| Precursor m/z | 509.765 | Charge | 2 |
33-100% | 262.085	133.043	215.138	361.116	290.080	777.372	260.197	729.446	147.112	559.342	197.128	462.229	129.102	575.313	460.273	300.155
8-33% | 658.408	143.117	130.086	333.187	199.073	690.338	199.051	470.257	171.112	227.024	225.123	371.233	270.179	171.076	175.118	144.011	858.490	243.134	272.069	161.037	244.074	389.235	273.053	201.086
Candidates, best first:
1. C[Carbamidomethyl]EAVVAELK, very strong
Monoisotopic mass: 1017.5165 Da
Backbone bonds with an ion: 8 of 8
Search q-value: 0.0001
Protein match: Centrosomal protein of 131 kDa (CEP131, Q9UPN4)
Observed mass: 1017.515 Da
Marked peaks:
- y1, 147.112
- y2, 260.197
- y3, 389.235
- y4, 460.273
- y5, 559.342
- y6, 658.408
- y7, 729.446
- y8, 858.490
- b2, 290.080
- b3, 361.116
- y1-H2O, 129.102
- y1-NH3, 130.086
- y3-H2O, 371.233
- b2-H2O, 272.069
- a1, 133.043
- a2, 262.085
- internal AV-CO, 143.117
- internal AV, 171.112
- internal EA, 201.086
- internal AVV, 270.179
- internal EAV, 300.155
Likely also present: ELSDLESAR, charge 2, m/z 510.25; its peaks: y1 175.118, b2 243.134, y3 333.187, y4 462.229, y5 575.313, y6 690.338, y7 777.372

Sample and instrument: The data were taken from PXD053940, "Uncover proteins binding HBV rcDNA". Sample species: Homo sapiens. Conditions of this sample: strain: HepG2-NTCP-K7; material: cell extract; time: 5 min; extract: streptavidin bead pull-down, urea elution. The digesting enzyme was trypsin. Tandem mass spectra were obtained on Orbitrap Exploris 480 by means of HCD fragmentation.